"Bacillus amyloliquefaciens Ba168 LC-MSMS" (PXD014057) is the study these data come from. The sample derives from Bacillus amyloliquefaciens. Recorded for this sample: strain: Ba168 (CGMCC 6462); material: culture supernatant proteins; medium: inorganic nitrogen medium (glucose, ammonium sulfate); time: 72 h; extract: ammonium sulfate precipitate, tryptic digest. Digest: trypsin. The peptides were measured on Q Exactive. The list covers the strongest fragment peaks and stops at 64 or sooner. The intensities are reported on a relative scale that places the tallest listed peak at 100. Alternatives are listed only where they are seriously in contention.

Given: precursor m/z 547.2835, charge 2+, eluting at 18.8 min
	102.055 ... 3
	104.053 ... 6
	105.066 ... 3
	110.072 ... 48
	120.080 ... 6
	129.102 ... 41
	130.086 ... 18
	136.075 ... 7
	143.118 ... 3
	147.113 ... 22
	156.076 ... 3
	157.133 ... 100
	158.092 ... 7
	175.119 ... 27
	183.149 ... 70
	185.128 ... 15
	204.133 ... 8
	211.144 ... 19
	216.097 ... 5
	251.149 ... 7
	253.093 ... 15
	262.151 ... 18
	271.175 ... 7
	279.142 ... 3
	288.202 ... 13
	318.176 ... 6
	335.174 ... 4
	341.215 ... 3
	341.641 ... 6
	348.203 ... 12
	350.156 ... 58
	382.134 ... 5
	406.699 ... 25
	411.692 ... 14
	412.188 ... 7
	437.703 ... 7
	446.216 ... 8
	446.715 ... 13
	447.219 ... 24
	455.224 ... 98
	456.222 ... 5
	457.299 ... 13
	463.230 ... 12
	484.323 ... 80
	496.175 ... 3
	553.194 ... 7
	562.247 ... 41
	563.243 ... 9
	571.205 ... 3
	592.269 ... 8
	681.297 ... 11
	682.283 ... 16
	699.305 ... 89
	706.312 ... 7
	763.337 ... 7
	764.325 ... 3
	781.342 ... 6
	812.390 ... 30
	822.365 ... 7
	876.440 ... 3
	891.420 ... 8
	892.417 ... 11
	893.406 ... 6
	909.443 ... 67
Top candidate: AIPLHDENGK
ID confidence: 99%
Chemical formula: C47H76N14O16
Error: -3.6 ppm
Share of listed intensity explained: 75%
Bond coverage: 8 of 9
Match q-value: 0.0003
Observed mass: 1092.552 Da
Order not shown by the fragments: A1-I2
Assignments: y1 +K (147.11), y2 +G (204.13), y3 +N (318.18), y4 +E (447.22), y5 +D (562.25), y6 +H (699.31), y6^2 (350.16), y7 +L (812.39), y7^2 (406.70), y8 +P (909.44), y8^2 (455.22), b2 +AI (185.13), y1-H2O (129.10), y1-NH3 (130.09), y6-H2O (681.30), y6-NH3 (682.28), y6-NH3^2 (341.64), y8-NH3 (892.42), y8-H2O^2 (446.22), y8-NH3^2 (446.72), a2 (157.13), IP-CO internal (183.15), IP internal (211.14), LH internal (251.15), HD internal (253.09), PLH internal (348.20), HDE internal (382.13), PLHD internal (463.23), HDEN internal (496.18), PLHDE internal (592.27), PLHDEN internal (706.31), E immonium (102.06), H immonium (110.07)